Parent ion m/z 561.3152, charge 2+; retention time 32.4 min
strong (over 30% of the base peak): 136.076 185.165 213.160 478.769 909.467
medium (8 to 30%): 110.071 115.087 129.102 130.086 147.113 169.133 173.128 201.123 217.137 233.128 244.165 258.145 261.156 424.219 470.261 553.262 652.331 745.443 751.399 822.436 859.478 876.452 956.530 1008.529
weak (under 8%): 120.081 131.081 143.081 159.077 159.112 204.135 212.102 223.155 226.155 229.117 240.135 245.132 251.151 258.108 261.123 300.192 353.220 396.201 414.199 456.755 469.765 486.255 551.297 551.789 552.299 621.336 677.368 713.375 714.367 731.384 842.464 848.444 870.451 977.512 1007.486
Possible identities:
1) LVSAVVEYGGK, near certain, 99%
Modified residues: none
Theoretical neutral mass: 1120.6128 Da
Precursor error: +2.7 ppm
Intensity explained: 57%
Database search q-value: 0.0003
Neutral mass: 1120.616 Da
Order not shown by the fragments: none
Annotated peaks: 129.102 y1-H2O | 130.086 y1-NH3 | 131.081 int. SA-CO | 136.076 imm. Y | 147.113 y1 | 159.077 int. SA | 185.165 a2 | 201.123 int. VE-CO | 204.135 y2 | 213.160 b2 | 229.117 int. VE | 240.135 int. VSA-H2O | 258.145 int. VSA | 261.156 y3 | 300.192 b3 | 353.220 b4-H2O | 424.219 y4 | 553.262 y5 | 652.331 y6 | 751.399 y7 | 822.436 y8 | 909.467 y9 | 1008.529 y10

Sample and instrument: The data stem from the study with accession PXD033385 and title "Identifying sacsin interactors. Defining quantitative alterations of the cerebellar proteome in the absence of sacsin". The study covers Homo sapiens and Mus musculus. Conditions of this sample: strain: C57BL/6; material: cerebellum; genotype: Sacs knockout; extract: whole tissue lysate (8 M urea); method: Orbitrap Exploris 480. Proteins were proteolysed with trypsin. Fragmentation = HCD.